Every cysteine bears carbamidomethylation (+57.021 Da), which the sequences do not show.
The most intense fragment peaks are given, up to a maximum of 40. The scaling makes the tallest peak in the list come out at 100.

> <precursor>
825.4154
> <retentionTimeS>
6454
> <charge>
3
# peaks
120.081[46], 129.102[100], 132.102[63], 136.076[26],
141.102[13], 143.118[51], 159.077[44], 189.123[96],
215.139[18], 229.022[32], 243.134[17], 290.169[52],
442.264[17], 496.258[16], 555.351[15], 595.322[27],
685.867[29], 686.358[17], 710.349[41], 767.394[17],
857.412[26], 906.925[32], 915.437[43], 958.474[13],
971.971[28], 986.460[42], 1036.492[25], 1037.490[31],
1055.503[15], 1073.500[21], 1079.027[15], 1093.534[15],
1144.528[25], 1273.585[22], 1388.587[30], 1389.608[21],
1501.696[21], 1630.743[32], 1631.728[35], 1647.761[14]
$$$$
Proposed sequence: KFGYVDFESAEDLEKALELTGL
Confidence: 99%
Mods: none
Monoisotopic mass: 2473.2264 Da
Error: -0.8 ppm
Bonds covered: 17 of 21
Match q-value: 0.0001
Source protein: Nucleolin (NCL, P19338)
Taxon: Homo sapiens
Stretches of unproven order: K1-Y4, K15-A16
Peak assignments:
- imm F, 120.081
- y1, 132.102
- imm Y, 136.076
- internal SA, 159.077
- y2, 189.123
- internal LT, 215.139
- internal LE, 243.134
- y3, 290.169
- internal LEKA, 442.264
- b4, 496.258
- b5, 595.322
- b6, 710.349
- b7, 857.412
- b16-NH3^2, 906.925
- b16^2, 915.437
- b17^2, 971.971
- b8, 986.460
- b18^2, 1036.492
- b9-H2O, 1055.503
- b9, 1073.500
- b10, 1144.528
- b11, 1273.585
- b12, 1388.587
- b13, 1501.696
- b14, 1630.743

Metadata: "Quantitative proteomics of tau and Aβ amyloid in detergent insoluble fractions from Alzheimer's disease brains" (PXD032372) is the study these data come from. Source species: Homo sapiens. The sample: material: frontal cortex; clinical group: Alzheimer's disease. The proteins were cleaved with Lys-N. Acquisition details: instrument Orbitrap Eclipse, fragmentation HCD.